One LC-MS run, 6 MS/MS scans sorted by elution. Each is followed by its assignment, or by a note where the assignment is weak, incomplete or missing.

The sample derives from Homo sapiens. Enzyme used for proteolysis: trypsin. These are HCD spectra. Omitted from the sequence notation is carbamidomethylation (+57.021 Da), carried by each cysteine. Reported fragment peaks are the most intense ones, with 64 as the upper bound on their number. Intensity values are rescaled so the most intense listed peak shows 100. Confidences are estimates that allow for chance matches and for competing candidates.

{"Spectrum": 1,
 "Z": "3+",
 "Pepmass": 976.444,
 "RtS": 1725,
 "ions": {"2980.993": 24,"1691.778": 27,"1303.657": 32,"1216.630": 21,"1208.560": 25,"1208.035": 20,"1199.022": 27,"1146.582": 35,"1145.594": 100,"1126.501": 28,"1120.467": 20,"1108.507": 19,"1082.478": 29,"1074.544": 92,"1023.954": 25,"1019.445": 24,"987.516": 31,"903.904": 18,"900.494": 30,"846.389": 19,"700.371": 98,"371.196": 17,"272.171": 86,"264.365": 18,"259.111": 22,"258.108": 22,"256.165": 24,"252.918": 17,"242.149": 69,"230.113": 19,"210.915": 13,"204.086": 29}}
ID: AAIQEYSTQEN[Deamidated]GTDDSAASSSLGENKPR
Confidence: probable
Organism: Homo sapiens
Labelled peaks:
int TQ 230.113
int IQ 242.149
b3 256.165
int QE 258.108
y2 272.171
y6 700.371
y17^2+ 846.389
y8 900.494
y18^2+ 903.904
y9 987.516
y20-17^2+ 1023.954
y10 1074.544
y22^2+ 1126.501
y11 1145.594
y23-18^2+ 1199.022
y23^2+ 1208.035
y12 1216.630
y13 1303.657
y17 1691.778

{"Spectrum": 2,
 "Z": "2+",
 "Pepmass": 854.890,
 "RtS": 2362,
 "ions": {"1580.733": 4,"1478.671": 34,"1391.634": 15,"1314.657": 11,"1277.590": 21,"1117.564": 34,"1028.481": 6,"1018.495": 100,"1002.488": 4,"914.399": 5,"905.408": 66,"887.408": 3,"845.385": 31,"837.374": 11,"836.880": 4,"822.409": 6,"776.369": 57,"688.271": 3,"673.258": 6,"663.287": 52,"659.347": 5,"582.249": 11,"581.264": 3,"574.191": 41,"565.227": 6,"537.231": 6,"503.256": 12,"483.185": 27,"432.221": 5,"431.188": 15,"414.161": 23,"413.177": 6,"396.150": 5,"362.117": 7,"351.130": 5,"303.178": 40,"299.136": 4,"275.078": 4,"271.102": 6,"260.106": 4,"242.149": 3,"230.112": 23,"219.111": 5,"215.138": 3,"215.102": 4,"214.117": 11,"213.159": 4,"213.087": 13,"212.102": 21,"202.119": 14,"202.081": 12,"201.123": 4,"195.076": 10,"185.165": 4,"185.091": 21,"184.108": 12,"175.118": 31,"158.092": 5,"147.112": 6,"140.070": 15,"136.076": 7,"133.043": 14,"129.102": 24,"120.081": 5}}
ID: QTSNCVLEICAEQR isolated at M+1
Confidence: probable
Organism: Homo sapiens
Labelled peaks:
Imm-C(cam) 133.043
y1-17 158.092
y1 175.118
int VL-28 185.165
int SN 202.081
a2 202.119
b2-18 212.102
b2-17 213.087
int VL 213.159
b2 230.112
int CV 260.106
int NC 275.078
b3-18 299.136
y2 303.178
b4-18 413.177
b4-17 414.161
b4 431.188
y3 432.221
y4 503.256
b5-17 574.191
y5 663.287
b6-17 673.258
y6 776.369
precursor-18^2+ 845.385
y7-18 887.408
y7 905.408
b8-18 914.399
y8 1018.495
y9 1117.564
y10 1277.590
y11 1391.634
y12 1478.671

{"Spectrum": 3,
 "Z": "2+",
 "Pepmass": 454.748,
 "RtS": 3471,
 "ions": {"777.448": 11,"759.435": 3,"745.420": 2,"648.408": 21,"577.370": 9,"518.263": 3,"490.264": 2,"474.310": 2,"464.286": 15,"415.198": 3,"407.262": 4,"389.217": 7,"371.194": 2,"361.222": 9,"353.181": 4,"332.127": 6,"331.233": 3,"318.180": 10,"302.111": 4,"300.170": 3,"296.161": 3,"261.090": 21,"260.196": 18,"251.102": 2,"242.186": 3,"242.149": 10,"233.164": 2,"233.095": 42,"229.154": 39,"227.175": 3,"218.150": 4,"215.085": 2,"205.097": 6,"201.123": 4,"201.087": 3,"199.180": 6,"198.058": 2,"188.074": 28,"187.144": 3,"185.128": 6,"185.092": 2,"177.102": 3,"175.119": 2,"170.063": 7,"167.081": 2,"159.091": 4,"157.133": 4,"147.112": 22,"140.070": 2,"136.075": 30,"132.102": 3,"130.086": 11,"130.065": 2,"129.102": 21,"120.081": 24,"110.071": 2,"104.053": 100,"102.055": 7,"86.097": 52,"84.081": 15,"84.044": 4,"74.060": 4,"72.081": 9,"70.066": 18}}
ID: MEALGFLK
Confidence: confident
Organism: Homo sapiens
Labelled peaks:
Imm-E-18 84.044
Imm-K-17 84.081
Imm-L/I 86.097
Imm-E 102.055
Imm-M 104.053
Imm-F 120.081
y1-18 129.102
y1-17 130.086
y1 147.112
int AL-28 157.133
int GF-28 177.102
int AL 185.128
int EA 201.087
int GF 205.097
a2 233.095
int ALG 242.149
y2-18 242.186
y2 260.196
b2 261.090
int LGF 318.180
b3 332.127
int EALG 371.194
int ALGF 389.217
y3 407.262
y4 464.286
y5 577.370
y6 648.408
y7-18 759.435
y7 777.448

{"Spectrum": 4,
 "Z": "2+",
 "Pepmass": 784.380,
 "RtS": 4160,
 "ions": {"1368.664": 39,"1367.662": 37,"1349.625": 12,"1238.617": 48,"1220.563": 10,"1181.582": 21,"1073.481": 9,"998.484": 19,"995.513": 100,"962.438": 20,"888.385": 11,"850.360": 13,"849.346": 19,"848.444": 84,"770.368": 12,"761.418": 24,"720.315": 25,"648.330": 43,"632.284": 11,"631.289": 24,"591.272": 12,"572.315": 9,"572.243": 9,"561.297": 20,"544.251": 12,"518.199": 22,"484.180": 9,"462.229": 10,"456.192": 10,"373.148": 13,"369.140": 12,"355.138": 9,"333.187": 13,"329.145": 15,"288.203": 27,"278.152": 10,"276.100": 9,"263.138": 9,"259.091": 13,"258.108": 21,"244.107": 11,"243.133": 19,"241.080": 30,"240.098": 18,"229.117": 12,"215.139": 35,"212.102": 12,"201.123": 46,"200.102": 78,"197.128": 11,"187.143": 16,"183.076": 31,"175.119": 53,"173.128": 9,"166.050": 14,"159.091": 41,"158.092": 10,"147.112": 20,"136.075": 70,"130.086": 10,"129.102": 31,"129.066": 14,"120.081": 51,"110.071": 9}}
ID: AQEGWFSLSGSELR isolated at M+1
Confidence: probable
Organism: Homo sapiens
Labelled peaks:
Imm-F 120.081
y1-17 158.092
Imm-W 159.091
int SL-28 173.128
y1 175.119
b2-17 183.076
b2 200.102
int SL 201.123
int EL-28 215.139
int QE-18 240.098
int EL 243.133
int GW 244.107
int QE 258.108
y2 288.203
b3 329.145
int EGW-18 355.138
b4-17 369.140
int EGW 373.148
a5 544.251
y5 561.297
b5 572.243
y6 648.330
y7 761.418
y8 848.444
y9 995.513
y10 1181.582
y11 1238.617
y12 1367.662
y12 M+1 1368.664

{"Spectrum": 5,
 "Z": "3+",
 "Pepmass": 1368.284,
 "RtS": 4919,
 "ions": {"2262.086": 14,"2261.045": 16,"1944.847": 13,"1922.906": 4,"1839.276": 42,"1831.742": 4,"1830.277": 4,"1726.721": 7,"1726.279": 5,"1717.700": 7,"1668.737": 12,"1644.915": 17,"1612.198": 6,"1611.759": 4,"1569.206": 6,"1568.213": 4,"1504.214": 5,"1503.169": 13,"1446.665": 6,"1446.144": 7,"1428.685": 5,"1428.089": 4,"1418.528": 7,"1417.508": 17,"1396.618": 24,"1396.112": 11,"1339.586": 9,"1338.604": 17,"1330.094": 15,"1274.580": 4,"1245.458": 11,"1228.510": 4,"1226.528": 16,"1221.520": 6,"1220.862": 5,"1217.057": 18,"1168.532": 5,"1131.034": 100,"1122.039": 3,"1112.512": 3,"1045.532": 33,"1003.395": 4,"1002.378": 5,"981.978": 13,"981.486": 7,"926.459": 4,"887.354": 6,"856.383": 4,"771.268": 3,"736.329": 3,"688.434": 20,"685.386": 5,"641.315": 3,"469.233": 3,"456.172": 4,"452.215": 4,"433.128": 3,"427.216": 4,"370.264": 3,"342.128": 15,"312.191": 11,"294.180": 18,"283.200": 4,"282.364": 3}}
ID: LTPLPEDNSMNVDQDGDPSDRMEVQEQEEDISSLIR isolated at M+1
Confidence: possible
Not ruled out: LTPLPEDNSMN[Deamidated]VDQDGDPSDRMEVQEQEEDISSLIR [unlikely]; LTPLPEDNSMNVDQ[Deamidated]DGDPSDRMEVQEQEEDISSLIR [unlikely]
Organism: Homo sapiens
Labelled peaks under the best match:
b3-18 294.180
b3 312.191
int PED 342.128
int PEDN 456.172
y6 688.434
y16^2+ 981.486
y19-18^2+ 1122.039
y19^2+ 1131.034
y21^2+ 1217.057
y22^2+ 1274.580
y23-17^2+ 1330.094
y23^2+ 1338.604
y24^2+ 1396.112
y24^2+ M+1 1396.618
y12-18 1428.685
y27^2+ 1568.213
y29^2+ 1668.737
y30-17^2+ 1717.700
y30^2+ 1726.279
y32-18^2+ 1830.277
y32^2+ 1839.276
y19 2261.045

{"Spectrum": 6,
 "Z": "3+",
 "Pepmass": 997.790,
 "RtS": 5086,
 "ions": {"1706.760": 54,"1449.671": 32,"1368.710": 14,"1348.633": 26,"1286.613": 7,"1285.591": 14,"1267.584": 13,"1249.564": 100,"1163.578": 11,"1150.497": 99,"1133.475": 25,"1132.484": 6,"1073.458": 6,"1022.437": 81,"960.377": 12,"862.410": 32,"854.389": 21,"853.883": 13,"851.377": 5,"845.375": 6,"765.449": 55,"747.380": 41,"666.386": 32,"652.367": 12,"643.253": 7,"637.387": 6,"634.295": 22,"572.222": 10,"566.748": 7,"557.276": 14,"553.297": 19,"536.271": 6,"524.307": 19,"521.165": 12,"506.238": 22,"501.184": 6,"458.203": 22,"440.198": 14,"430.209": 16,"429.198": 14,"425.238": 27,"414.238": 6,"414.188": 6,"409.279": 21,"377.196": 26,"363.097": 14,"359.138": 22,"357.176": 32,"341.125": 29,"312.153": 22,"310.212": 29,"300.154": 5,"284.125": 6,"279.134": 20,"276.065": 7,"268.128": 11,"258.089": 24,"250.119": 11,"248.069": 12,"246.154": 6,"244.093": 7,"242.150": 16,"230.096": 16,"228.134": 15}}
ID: LQDPVLVSCDSAPCTVVQCDLQEMAR
Confidence: confident
Organism: Homo sapiens
Labelled peaks:
int VQ 228.134
int PC-28 230.096
b2 242.150
int QD 244.093
y2 246.154
int SC 248.069
int PC 258.089
int CD 276.065
int PVL 310.212
int DPV 312.153
int PCT-18 341.125
b3 357.176
int PCT 359.138
int SCD 363.097
y3 377.196
int PVLV 409.279
int DPVL 425.238
int PCTV 458.203
y4 506.238
b5-17 536.271
b5 553.297
int PCTVV 557.276
y9-18^2+ 566.748
y5 634.295
b6 666.386
y6 747.380
b7 765.449
y7-17 845.375
y14^2+ 853.883
y14^2+ M+1 854.389
y7 862.410
y8 1022.437
y9-18 1132.484
y9-17 1133.475
y9 1150.497
y10 1249.564
b12-18 1267.584
y11 1348.633
y12 1449.671
y14 1706.760